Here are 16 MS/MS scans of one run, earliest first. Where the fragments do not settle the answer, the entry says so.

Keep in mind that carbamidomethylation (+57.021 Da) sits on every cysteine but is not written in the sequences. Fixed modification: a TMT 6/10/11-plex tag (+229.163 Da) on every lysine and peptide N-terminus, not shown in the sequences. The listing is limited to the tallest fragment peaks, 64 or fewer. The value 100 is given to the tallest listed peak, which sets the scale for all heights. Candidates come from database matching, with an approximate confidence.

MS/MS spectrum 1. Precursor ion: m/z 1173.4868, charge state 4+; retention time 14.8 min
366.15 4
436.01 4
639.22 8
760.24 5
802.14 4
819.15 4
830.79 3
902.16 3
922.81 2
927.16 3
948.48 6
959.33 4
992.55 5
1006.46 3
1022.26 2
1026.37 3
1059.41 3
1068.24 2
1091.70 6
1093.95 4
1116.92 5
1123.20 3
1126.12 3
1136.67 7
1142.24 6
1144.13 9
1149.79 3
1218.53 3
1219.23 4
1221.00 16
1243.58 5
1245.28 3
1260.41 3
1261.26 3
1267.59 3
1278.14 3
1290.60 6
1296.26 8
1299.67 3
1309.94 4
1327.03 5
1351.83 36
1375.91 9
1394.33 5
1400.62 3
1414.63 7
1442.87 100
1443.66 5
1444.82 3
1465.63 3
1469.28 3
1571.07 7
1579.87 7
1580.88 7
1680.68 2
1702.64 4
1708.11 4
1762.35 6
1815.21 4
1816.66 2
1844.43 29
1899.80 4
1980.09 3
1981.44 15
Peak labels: nothing assigned
Match: no reliable match

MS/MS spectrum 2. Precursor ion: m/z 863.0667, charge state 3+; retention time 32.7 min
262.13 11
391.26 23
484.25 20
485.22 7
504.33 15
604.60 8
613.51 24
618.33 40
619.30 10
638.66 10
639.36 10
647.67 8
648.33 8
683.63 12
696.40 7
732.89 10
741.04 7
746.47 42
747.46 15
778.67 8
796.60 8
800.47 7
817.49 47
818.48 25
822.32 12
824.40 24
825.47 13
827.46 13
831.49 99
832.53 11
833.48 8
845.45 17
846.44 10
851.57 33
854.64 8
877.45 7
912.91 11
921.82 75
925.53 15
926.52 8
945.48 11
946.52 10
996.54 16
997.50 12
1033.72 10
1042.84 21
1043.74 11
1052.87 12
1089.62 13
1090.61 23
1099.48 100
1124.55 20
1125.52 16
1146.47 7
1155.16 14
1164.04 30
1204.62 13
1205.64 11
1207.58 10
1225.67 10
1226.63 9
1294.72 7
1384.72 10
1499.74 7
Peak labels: nothing assigned
Match: unknown

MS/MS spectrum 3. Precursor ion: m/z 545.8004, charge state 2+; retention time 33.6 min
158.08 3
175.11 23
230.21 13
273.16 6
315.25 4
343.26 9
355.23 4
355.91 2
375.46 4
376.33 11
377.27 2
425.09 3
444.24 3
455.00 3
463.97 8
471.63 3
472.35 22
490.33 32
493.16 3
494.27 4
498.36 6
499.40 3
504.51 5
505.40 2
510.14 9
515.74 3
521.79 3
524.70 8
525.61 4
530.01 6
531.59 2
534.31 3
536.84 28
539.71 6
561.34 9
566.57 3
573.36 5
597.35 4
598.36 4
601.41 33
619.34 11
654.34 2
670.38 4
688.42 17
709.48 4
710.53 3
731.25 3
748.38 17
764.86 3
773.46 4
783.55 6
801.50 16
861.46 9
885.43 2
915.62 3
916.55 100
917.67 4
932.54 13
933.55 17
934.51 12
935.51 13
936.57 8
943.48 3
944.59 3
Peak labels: y1 +R (175.11), y4 +SID (490.33), y5 +E (619.34), y6 +E (748.38), b1 +I (343.26), b2 +E (472.35), b3 +E (601.41), b4 +S (688.42), b5 +I (801.50), b6 +D (916.55), y1-NH3 (158.08), y2-NH3 (273.16), b4-H2O (670.38), b5-H2O (783.55), a1 (315.25), a2 (444.24), a3 (573.36), a5 (773.46), parent-H2O^2 (536.84), b6 13C (917.67)
Match: IEESIDR
How sure: 0.90

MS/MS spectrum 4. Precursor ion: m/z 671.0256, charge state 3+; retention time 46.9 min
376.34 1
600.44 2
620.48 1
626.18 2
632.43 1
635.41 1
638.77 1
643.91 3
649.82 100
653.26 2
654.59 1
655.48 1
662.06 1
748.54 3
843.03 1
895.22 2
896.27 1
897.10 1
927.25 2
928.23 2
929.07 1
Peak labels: nothing assigned
Match: TNAAAM(+15.99)NMGRPFQK
How sure: 0.35
Also possible: TNAAAMNM(+15.99)GRPFQK, probability 0.25
Same sequence; the site is what is uncertain.

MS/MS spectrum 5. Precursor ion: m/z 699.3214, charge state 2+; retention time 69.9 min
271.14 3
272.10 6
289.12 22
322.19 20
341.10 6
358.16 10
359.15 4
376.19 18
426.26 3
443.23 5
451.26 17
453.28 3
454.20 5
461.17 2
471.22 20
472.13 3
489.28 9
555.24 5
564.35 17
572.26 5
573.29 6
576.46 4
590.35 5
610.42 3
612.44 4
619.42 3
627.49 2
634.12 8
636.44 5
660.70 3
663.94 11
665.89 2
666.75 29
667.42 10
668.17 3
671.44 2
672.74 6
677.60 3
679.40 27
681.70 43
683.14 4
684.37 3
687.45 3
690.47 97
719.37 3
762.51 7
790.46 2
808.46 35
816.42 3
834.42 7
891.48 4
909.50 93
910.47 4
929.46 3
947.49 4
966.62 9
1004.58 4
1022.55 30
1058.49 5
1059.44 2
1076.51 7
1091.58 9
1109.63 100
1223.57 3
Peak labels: nothing assigned
Match: none found

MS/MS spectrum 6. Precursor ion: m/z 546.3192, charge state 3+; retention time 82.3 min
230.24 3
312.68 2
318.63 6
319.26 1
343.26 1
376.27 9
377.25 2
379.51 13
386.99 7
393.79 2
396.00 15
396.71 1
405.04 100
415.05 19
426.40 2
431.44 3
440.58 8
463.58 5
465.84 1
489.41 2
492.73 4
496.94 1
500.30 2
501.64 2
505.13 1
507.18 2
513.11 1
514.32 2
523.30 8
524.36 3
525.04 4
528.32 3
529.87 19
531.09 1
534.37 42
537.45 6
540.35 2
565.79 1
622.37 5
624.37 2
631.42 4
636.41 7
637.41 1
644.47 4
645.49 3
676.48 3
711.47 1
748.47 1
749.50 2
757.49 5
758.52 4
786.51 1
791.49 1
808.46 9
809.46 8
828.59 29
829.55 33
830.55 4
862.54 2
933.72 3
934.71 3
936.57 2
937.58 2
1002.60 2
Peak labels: nothing assigned
Match: no peptide assigned

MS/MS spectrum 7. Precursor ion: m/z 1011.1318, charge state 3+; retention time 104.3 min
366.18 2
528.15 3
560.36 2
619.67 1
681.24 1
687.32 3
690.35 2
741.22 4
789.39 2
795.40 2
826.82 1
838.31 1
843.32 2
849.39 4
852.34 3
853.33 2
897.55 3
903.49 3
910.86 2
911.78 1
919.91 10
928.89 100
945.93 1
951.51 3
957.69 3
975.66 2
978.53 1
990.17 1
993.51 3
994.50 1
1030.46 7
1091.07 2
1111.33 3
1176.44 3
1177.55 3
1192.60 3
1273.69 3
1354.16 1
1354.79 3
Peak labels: nothing assigned
Match: unassigned

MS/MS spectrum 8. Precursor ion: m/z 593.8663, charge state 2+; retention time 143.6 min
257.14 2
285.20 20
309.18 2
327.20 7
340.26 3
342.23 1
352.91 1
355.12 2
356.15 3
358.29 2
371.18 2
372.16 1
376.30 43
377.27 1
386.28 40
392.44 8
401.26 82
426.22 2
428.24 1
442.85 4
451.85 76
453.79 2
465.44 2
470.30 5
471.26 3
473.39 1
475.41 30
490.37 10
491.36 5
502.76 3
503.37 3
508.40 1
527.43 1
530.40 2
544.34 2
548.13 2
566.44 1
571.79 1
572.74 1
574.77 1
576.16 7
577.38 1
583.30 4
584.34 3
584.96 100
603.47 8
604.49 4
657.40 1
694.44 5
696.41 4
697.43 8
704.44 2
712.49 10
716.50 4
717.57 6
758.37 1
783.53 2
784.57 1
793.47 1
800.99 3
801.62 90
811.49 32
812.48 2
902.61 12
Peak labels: nothing assigned
Match: not identified

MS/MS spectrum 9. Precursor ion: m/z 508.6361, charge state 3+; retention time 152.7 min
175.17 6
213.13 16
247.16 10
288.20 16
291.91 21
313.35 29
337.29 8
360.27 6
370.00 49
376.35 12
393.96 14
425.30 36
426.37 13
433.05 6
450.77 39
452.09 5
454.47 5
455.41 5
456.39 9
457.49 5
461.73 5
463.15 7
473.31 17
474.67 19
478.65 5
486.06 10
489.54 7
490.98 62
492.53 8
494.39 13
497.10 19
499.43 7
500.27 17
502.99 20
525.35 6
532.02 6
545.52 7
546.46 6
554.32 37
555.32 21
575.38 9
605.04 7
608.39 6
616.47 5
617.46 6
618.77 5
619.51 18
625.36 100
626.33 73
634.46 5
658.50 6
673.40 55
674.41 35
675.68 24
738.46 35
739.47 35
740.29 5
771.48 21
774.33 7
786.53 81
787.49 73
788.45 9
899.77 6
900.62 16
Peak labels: nothing assigned
Match: no reliable match

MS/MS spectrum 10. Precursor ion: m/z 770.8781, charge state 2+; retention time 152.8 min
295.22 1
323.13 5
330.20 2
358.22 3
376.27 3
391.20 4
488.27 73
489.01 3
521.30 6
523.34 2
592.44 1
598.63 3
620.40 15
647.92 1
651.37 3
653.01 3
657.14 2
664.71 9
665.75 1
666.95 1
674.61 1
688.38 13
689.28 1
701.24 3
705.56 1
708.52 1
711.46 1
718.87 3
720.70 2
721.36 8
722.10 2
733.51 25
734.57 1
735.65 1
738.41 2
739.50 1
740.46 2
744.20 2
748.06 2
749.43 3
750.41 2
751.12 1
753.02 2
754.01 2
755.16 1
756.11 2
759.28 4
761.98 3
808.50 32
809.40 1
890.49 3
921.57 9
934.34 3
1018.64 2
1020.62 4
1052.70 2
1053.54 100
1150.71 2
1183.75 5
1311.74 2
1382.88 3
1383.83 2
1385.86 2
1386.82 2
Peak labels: nothing assigned
Match: unknown

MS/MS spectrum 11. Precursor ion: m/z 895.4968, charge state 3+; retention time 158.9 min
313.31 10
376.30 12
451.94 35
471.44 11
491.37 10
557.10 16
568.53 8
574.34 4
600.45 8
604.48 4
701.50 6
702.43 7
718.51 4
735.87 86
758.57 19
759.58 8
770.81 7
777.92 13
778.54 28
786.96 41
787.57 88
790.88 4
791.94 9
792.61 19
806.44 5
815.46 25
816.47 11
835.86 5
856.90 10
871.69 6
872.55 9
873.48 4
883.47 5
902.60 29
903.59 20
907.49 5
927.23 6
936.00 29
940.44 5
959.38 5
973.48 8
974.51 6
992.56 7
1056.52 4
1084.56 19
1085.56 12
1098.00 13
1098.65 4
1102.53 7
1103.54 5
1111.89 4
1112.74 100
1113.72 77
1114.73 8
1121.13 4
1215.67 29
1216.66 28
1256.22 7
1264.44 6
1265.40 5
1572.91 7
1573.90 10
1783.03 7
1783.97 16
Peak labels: nothing assigned
Match: no peptide assigned

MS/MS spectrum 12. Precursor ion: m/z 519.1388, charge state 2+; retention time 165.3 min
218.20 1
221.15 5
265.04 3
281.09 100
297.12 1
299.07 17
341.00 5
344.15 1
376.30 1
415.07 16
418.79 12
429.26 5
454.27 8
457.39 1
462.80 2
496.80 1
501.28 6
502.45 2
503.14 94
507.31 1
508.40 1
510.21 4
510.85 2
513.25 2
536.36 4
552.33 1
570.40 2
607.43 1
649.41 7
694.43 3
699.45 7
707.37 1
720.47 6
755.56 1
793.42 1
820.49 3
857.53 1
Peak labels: nothing assigned
Match: unidentified

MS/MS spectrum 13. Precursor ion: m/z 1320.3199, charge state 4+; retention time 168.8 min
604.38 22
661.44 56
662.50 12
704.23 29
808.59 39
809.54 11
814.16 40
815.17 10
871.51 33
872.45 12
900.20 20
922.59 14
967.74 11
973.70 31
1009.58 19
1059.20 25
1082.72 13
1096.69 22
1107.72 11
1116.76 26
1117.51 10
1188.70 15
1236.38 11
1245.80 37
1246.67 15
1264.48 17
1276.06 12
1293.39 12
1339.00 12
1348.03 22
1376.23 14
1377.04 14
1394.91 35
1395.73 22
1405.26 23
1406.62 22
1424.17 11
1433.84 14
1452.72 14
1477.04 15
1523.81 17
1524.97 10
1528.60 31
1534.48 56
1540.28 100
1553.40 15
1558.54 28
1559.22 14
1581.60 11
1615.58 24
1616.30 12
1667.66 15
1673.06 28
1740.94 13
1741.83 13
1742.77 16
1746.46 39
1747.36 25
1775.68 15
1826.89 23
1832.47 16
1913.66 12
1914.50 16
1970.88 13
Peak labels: nothing assigned
Match: not identified

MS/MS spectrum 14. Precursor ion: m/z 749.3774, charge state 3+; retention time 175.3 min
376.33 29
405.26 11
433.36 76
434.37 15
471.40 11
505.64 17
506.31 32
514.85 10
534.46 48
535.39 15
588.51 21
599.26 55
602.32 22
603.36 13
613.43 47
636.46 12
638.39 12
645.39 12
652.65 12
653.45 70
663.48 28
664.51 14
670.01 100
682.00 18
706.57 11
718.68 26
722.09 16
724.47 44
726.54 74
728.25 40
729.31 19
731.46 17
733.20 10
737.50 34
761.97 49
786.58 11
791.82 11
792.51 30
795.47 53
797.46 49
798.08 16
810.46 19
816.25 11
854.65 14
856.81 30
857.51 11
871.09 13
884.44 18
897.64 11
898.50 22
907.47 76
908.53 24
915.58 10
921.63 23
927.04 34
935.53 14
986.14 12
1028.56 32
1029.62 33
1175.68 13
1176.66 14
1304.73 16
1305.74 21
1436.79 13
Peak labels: y3 +ETR (405.26), y4 +T (506.31), y5 +F (653.45), y6 +A (724.47), y7 +A (795.47), y8 +I (908.53), y12^2 (682.00), b9^2 (613.43), b10^2 +L (670.01), b11^2 +I (726.54), b12^2 +A (761.97), b14^2 +AF (871.09), b15^2 +T (921.63), b16^2 +E (986.14), b5 or b13^2 (797.46)
Match: HIDDSSPEDLIAAFTETR
How sure: 0.99

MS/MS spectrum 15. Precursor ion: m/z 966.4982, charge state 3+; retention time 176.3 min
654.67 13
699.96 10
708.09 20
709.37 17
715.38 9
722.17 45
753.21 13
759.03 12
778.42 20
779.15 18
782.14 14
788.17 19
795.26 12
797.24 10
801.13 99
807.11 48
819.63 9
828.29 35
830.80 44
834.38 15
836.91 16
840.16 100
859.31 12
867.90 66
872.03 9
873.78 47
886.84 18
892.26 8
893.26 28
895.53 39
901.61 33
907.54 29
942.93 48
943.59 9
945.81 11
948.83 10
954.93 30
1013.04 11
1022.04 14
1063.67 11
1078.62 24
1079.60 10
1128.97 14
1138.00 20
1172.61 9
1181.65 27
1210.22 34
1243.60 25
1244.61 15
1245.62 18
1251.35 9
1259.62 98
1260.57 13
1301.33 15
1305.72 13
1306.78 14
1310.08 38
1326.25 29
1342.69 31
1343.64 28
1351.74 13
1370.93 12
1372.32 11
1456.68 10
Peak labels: nothing assigned
Match: no confident match

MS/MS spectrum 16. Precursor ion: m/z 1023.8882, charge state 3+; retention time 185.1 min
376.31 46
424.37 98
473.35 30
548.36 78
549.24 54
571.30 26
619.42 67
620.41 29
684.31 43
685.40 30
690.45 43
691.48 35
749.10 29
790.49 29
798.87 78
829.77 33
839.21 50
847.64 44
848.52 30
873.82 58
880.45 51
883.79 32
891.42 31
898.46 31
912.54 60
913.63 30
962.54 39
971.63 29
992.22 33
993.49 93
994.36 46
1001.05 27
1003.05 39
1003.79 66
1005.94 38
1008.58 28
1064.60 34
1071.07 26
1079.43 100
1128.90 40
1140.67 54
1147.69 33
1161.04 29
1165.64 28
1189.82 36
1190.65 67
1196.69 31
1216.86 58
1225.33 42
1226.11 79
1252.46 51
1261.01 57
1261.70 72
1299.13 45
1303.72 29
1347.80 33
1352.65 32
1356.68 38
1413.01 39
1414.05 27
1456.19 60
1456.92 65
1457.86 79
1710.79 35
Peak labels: nothing assigned
Match: no reliable match

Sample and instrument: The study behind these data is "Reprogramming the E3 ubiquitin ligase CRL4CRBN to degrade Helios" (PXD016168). The material is from Homo sapiens. Sample details: run type: fraction series; strain: Jurkat; material: cells; health: T-cell acute lymphoblastic leukemia cell line; time: 4 hours; tmt channels: vehicle (DMSO) x3, ALV1 1 µM, ALV2 1 µM; fraction: 23. Proteins were digested with trypsin. The instrument in this experiment was Orbitrap Fusion Lumos; ions were fragmented by CID. Expect fragment mass errors of up to 0.5 m/z.